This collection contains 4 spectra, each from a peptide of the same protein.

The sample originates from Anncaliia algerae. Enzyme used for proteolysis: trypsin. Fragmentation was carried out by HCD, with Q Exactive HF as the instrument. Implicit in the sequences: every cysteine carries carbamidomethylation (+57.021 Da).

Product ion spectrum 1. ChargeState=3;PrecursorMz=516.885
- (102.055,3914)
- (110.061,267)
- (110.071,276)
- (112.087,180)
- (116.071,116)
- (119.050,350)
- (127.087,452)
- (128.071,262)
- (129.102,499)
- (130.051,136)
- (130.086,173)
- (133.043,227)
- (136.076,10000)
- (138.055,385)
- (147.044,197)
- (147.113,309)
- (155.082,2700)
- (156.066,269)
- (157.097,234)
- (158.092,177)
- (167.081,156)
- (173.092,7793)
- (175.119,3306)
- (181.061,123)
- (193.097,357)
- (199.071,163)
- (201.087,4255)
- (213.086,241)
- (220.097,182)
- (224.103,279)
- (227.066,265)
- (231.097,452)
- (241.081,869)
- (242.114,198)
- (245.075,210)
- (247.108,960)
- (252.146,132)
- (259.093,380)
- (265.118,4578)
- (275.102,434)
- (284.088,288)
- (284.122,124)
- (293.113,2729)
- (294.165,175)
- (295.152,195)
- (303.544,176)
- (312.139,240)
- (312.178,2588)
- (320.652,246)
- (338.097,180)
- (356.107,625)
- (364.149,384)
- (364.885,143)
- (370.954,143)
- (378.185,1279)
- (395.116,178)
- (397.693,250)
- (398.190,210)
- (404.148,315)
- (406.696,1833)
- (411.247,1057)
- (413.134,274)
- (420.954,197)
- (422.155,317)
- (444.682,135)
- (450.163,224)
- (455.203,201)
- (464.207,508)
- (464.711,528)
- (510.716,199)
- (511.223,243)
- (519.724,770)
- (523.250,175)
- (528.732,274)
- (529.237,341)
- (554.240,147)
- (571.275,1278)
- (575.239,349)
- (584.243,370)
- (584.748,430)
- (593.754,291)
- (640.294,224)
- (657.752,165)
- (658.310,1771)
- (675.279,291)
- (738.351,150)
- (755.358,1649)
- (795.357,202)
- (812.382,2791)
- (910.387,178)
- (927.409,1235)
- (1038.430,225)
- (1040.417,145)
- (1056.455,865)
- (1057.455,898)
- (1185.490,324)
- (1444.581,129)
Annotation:
y1	175.119
y2	312.178
y3	411.247
y4	571.275
y5	658.310
y6	755.358
y6++	378.185
y7	812.382
y7++	406.696
y8	927.409
y8++	464.207
y9	1056.455
y9++	528.732
y10	1185.490
b2	201.087
b3	364.149
y1-NH3	158.092
y2-H2O	294.165
y2-NH3	295.152
y5-H2O	640.294
y5-H2O++	320.652
y7-NH3	795.357
y7-H2O++	397.693
y8-NH3	910.387
y8-H2O++	455.203
y9-H2O	1038.430
y9-H2O++	519.724
y10-H2O++	584.243
a2	173.092
int(GP-CO)	127.087
int(GP)	155.082
int(GPS-H2O)	224.103
int(ED-H2O)	227.066
int(EE-CO)	231.097
int(EE-H2O)	241.081
int(GPS)	242.114
int(ED)	245.075
int(EE)	259.093
int(EY-CO)	265.118
int(EY-H2O)	275.102
int(EY)	293.113
int(EYE-H2O)	404.148
int(EYE)	422.155
E immonium	102.055
H immonium	110.071
R-NH3 immonium	112.087
C(cam) immonium	133.043
Y immonium	136.076
y8++ isotope	464.711
y9++ isotope	529.237
y10-H2O++ isotope	584.748
y9 isotope	1057.455
Assignment: AEYEEDGPSCVHR (0.99)

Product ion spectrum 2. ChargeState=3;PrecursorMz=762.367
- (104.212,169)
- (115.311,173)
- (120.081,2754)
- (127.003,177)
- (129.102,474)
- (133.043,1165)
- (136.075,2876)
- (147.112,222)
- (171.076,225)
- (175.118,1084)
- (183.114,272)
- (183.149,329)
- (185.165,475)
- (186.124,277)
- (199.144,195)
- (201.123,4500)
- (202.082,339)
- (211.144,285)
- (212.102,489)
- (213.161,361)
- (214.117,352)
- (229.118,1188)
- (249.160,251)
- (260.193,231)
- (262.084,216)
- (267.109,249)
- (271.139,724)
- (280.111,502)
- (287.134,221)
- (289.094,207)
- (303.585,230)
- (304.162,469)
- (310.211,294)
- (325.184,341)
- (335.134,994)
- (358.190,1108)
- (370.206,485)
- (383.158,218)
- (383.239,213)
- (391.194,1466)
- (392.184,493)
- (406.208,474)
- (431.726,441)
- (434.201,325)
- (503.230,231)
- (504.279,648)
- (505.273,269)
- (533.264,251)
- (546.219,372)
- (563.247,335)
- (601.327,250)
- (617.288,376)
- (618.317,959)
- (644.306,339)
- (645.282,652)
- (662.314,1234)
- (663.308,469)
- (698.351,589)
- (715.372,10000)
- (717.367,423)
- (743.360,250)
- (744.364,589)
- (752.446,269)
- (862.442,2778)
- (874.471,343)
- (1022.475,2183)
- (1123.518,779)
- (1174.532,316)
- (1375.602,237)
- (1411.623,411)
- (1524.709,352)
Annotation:
y1	175.118
y2	304.162
y3	391.194
y4	504.279
y5	618.317
y6	715.372
y6++	358.190
y7	862.442
y7++	431.726
y8	1022.475
y9	1123.518
y13	1411.623
y14	1524.709
b2	229.118
b3	392.184
b5	563.247
b6	662.314
b8	874.471
y2-NH3	287.134
y6-NH3	698.351
y8-NH3++	503.230
b5-NH3	546.219
b6-H2O	644.306
b6-NH3	645.282
b7-NH3	744.364
a2	201.123
int(VL-CO)	185.165
int(NV-CO)	186.124
int(VV)	199.144
int(SGG)	202.082
int(PN)	212.102
int(VL)	213.161
int(NV)	214.117
int(TC)	262.084
int(GNV)	271.139
int(PNL)	325.184
int(YGN)	335.134
int(GNVV)	370.206
int(YGNV)	434.201
F immonium	120.081
C(cam) immonium	133.043
Y immonium	136.075
Assignment: DLYGNVVLSGGSTCFPNLSER (0.99)

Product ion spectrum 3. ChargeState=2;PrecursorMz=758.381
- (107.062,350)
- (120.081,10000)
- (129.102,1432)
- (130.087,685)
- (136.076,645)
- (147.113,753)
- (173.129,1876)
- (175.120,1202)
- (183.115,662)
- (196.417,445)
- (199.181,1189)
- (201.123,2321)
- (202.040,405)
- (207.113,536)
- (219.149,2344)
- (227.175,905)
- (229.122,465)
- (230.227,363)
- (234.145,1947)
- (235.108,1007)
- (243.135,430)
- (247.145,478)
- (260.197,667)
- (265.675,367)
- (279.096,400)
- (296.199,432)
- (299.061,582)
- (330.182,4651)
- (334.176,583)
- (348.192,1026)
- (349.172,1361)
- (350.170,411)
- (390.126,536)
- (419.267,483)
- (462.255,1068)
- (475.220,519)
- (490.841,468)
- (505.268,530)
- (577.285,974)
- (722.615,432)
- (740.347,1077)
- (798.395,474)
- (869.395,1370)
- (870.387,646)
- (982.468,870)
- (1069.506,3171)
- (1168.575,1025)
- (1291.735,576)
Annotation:
y1	147.113
y2	234.145
y3	349.172
y4	462.255
y5	577.285
y6	740.347
y7	869.395
y8	982.468
y9	1069.506
y10	1168.575
b2	201.123
b3	348.192
y1-H2O	129.102
y1-NH3	130.087
b2-H2O	183.115
b3-H2O	330.182
a2	173.129
int(SF-CO)	207.113
int(FV-CO)	219.149
int(SF)	235.108
int(LE)	243.135
int(FV)	247.145
int(YD)	279.096
int(SFV)	334.176
F immonium	120.081
Y immonium	136.076
Assignment: LSFVSLEYDIDSK (0.99)

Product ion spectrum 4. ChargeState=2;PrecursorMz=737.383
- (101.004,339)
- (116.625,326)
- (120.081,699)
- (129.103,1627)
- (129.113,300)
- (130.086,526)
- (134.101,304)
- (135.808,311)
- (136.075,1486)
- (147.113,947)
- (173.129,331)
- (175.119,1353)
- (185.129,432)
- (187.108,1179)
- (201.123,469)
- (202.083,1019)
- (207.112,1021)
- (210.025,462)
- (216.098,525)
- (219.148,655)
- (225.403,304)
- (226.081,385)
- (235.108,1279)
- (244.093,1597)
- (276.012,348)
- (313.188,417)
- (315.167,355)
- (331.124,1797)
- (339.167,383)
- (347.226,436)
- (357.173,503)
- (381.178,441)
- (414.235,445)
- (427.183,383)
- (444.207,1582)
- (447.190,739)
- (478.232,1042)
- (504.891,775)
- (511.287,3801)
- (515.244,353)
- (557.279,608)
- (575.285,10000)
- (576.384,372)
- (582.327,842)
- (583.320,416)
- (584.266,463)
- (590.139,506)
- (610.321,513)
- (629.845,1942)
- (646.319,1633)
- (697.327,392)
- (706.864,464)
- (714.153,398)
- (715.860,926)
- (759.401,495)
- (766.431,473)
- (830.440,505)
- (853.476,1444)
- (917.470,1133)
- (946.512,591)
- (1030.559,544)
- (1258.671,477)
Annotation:
y1	147.113
y3	381.178
y4	478.232
y5	575.285
y6	646.319
y7	759.401
y8	830.440
y9	917.470
y10	1030.559
b2	201.123
b3	315.167
b4	444.207
y1-H2O	129.103
y1-NH3	130.086
y4-CH4SO	414.235
y5-CH4SO	511.287
y5-H2O	557.279
y9-CH4SO	853.476
b4-NH3	427.183
a2	173.129
int(SNE)	331.124
int(NEL-H2O)	339.167
int(NEL)	357.173
Assignment: ISNELSALAPPSM(+15.99)K (0.99)

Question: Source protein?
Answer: Actin-2 (H312_02253, A0A059F032).

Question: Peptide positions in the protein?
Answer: LSFVSLEYDIDSK (216-228), DLYGNVVLSGGSTCFPNLSER (289-309), ISNELSALAPPSMK (310-323), AEYEEDGPSCVHR (357-369).

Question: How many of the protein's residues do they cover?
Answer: Residues covered: 61; residues in the protein: 372; coverage: 16%.